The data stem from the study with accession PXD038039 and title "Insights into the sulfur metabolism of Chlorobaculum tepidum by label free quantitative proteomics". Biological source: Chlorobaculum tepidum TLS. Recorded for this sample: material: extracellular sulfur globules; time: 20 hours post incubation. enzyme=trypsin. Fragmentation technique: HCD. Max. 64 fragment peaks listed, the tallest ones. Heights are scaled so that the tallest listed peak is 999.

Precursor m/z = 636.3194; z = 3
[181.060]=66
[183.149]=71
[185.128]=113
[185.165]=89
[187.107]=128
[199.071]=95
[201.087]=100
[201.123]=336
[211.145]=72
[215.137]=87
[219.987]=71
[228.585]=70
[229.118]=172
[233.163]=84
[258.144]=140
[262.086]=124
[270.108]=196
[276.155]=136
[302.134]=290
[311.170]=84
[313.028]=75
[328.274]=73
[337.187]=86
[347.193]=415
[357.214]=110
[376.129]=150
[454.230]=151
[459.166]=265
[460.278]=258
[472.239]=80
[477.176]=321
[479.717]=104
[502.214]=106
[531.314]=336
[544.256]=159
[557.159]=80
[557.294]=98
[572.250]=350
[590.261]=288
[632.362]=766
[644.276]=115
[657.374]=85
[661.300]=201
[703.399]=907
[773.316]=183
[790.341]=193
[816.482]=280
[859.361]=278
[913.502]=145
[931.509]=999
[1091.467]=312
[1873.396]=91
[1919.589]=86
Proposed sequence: M[+15.9949]NNTIAESVDLATAIAEK 0.99
Chemical formula: C79H135N21O31S
Precursor mass error: +0.5 ppm
Intensity explained: 80%
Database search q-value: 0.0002
Precursor neutral mass: 1905.936 Da
Stretches of unproven order: M1-N2, S8-V9, E17-K18
Labelled peaks:
[181.060]=66 <none>
[183.149]=71 <none>
[185.128]=113 <int(IA)>
[185.165]=89 <none>
[187.107]=128 <int(SV)>
[199.071]=95 <none>
[201.087]=100 <int(AE)>
[201.123]=336 <int(DL-CO)>
[211.145]=72 <none>
[215.137]=87 <int(TI)>
[219.987]=71 <none>
[228.585]=70 <none>
[229.118]=172 <int(DL)>
[233.163]=84 <none>
[258.144]=140 <y2-H2O>
[262.086]=124 <b2>
[270.108]=196 <none>
[276.155]=136 <y2>
[302.134]=290 <int(SVD)>
[311.170]=84 <none>
[313.028]=75 <none>
[328.274]=73 <none>
[337.187]=86 <none>
[347.193]=415 <y3>
[357.214]=110 <int(LATA)>
[376.129]=150 <b3>
[454.230]=151 <none>
[459.166]=265 <b4-H2O>
[460.278]=258 <y4>
[472.239]=80 <none>
[477.176]=321 <b4>
[479.717]=104 <none>
[502.214]=106 <none>
[531.314]=336 <y5>
[544.256]=159 <none>
[557.159]=80 <none>
[557.294]=98 <none>
[572.250]=350 <b5-H2O>
[590.261]=288 <b5>
[632.362]=766 <y6>
[644.276]=115 <b6-NH3>
[657.374]=85 <none>
[661.300]=201 <b6>
[703.399]=907 <y7>
[773.316]=183 <b7-NH3>
[790.341]=193 <b7>
[816.482]=280 <y8>
[859.361]=278 <b8-H2O>
[913.502]=145 <y9-H2O>
[931.509]=999 <y9>
[1091.467]=312 <b10>
[1873.396]=91 <none>
[1919.589]=86 <none>